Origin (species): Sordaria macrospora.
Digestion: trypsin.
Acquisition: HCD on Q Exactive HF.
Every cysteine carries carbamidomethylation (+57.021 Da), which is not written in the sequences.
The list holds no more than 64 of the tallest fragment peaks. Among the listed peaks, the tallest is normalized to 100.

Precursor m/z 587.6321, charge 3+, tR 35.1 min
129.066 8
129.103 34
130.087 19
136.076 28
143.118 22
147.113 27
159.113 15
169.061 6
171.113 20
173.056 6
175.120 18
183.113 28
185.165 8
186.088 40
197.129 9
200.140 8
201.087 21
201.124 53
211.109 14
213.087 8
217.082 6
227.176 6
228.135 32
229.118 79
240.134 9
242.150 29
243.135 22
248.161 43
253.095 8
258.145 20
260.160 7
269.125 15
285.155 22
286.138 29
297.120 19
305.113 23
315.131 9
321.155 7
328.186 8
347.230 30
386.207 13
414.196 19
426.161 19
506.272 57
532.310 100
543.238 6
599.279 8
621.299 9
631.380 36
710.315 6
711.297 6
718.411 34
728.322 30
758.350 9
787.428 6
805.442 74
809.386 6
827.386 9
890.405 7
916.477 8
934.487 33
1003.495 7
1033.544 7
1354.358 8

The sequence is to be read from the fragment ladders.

The precursor sits at m/z 587.6321 with charge 3+, so the neutral mass is 1759.874 Da.

y ladder from the C-terminus, baseline water + proton = 19.018:
y1 147.113: +128.095 = K
y2 248.161: +101.048 = T
y3 347.230: +99.069 = V
y5 532.310: +185.080 = a gap (could be A + N, or G + Q, in either order)
y6 631.380: +99.070 = V
y7 718.411: +87.031 = S
y8 805.442: +87.031 = S
y9 934.487: +129.045 = E
y10 1033.544: +99.057 = V
From: last y ion; to: whole peptide (MH+); difference: 727.34 = a gap, not read here

b ions: N-terminus first, starting mass one proton (1.007):
b2 173.056: +172.049 = a gap (could be D + G, in either order)
b3 286.138: +113.082 = L/I
b4 414.196: +128.058 = Q
b? 599.279: +185.083 = a gap (could be A + N, or G + Q, in either order)
b? 728.322: +129.043 = E
b? 827.386: +99.064 = V

From these steps alone: <gap 172.049>LQ<gap 185.083>EVESSV<gap 185.080>VTK. L is written for L/I.

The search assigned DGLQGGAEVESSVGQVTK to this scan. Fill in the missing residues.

DG accounts for the 172.049 gap (calc. 172.048).
GGA accounts for the 185.083 gap (calc. 185.080).
GQ accounts for the 185.080 gap (calc. 185.080).
Calculated mass 1759.859 Da; observed 1759.874 Da.

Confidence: 0.99
Marked peaks:
m/z 129.066: GA internal
m/z 129.103: y1-H2O
m/z 130.087: y1-NH3
m/z 143.118: GL-CO internal
m/z 147.113: y1
m/z 171.113: GL internal
m/z 173.056: b2
m/z 183.113: VT-H2O internal
m/z 186.088: QG internal
m/z 200.140: QV-CO internal
m/z 201.087: AE internal
m/z 201.124: VT internal
m/z 211.109: EV-H2O internal
m/z 217.082: ES internal
m/z 228.135: QV internal
m/z 229.118: EV internal
m/z 242.150: LQ internal
m/z 248.161: y2
m/z 258.145: a3
m/z 285.155: VGQ internal
m/z 286.138: b3
m/z 315.131: GGAE internal
m/z 347.230: y3
m/z 414.196: b4
m/z 532.310: y5
m/z 599.279: b7
m/z 631.380: y6
m/z 710.315: b8-H2O
m/z 711.297: b8-NH3
m/z 718.411: y7
m/z 728.322: b8
m/z 787.428: y8-H2O
m/z 805.442: y8
m/z 809.386: b9-H2O
m/z 827.386: b9
m/z 916.477: y9-H2O
m/z 934.487: y9
m/z 1033.544: y10